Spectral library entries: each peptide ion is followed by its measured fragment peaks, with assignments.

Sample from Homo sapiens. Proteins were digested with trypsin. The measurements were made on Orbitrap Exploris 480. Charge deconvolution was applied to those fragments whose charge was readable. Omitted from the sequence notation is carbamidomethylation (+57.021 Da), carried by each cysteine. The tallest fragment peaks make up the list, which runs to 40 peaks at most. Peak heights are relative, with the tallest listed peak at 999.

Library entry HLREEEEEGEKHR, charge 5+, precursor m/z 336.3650
1338.111;255
462.219;420 "b7++"
424.703;460
405.561;311
397.698;734 "b6++"
383.700;415
369.191;999 "y6-H2O++"
356.683;464
333.174;801 "b5++"
332.680;377
318.555;954
313.674;994 "y5++"
312.180;611 "y2"
268.654;448 "b4++"
246.461;243
242.660;275
240.148;234
197.132;260
175.119;606 "y1"
How sure: 99%

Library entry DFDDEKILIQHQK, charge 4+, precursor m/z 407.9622
1520.750;91
1366.734;999 "y11"
1348.719;183 "y11-H2O"
1251.712;409 "y10"
1136.685;274 "y9"
1118.672;602 "y9-H2O"
879.550;150 "y7"
766.461;439 "y6"
726.385;139
714.374;156
653.376;399 "y5"
618.338;96
601.282;167
589.311;187
573.348;105
545.334;106
540.291;288 "y4"
523.265;248 "y4-NH3"
504.331;94
476.225;173
460.253;161
458.313;145
432.259;199
412.233;261 "y3"
399.718;394
359.243;96
275.173;91 "y2"
263.105;149 "b2"
258.146;136 "y2-NH3"
242.187;86 "internal-KI"
240.135;118
235.109;983 "a2"
227.177;165 "internal-IL"
217.100;112
200.072;98
199.181;240 "internal-IL-CO"
175.119;148
175.088;222
173.130;129
159.093;109
How sure: 99%